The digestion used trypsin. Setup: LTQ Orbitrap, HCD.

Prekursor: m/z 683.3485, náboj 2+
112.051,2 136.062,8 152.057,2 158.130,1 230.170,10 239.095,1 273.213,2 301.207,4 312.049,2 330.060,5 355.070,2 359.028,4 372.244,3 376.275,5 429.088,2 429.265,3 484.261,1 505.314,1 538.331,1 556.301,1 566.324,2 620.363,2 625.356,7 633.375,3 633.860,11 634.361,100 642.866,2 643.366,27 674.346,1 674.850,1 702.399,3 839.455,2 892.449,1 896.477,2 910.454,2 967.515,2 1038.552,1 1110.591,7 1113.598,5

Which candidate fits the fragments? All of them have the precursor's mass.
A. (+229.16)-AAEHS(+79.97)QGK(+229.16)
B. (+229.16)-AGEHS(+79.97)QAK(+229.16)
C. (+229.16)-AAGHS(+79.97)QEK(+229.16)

Option C. Totals of matched b and y ions: 3 for A, 2 for B and 7 for C.

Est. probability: 0.99
Ions assigned: 376.28 = y(1); 505.31 = y(2); 633.38 = y(3); 301.21 = b(1); 372.24 = b(2); 429.27 = b(3); 566.32 = b(4); 702.40 = y(4)-98; 839.46 = y(5)-98; 896.48 = y(6)-98; 967.52 = y(7)-98; 484.26 = y(7)-98(2+); 892.45 = b(7)-98; 273.21 = a(1); 538.33 = a(4); 634.36 = precursor-98(2+); 674.35 = precursor-18(2+); 230.17 = tag ion; 674.85 = precursor-18(2+) isotope